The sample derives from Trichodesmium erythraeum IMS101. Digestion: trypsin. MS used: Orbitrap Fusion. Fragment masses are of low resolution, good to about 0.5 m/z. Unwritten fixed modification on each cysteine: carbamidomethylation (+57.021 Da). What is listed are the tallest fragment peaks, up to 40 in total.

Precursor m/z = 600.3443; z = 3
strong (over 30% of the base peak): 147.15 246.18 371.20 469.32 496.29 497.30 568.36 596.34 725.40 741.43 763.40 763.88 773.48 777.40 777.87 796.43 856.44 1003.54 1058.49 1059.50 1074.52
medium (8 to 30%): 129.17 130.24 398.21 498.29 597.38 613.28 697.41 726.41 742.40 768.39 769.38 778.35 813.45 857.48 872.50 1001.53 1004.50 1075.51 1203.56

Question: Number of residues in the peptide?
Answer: Residues: 16.

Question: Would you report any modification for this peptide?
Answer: Negative.

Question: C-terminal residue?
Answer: K, that is, lysine.

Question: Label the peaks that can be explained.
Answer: 129.17 is a1 or y1-H2O | 147.15 is y1 | 246.18 is y2 | 371.20 is y6^2 | 398.21 is b4 | 497.30 is b5 | 498.29 is b5 iso1 | 596.34 is b6 | 597.38 is b6 iso1 | 697.41 is a7 | 725.40 is b7 | 726.41 is b7 iso1 | 741.43 is y6 | 742.40 is y6 iso1 | 768.39 is b14-H2O^2 | 777.87 is b14^2 | 796.43 is b8 | 813.45 is y15-NH3^2 or y15-H2O^2 | 856.44 is y7 | 857.48 is y7 iso1 | 1003.54 is y8 | 1004.50 is y8 iso1 | 1058.49 is b10 | 1059.50 is b10 iso1 | 1074.52 is y9 | 1075.51 is y9 iso1 | 1203.56 is y10

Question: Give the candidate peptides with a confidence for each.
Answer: RLGAVVEAFDIRPEVK, 99%

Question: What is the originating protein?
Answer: NAD(P) transhydrogenase subunit alpha part 1 (Tery_4705, Q10VQ6), residues 188 to 203.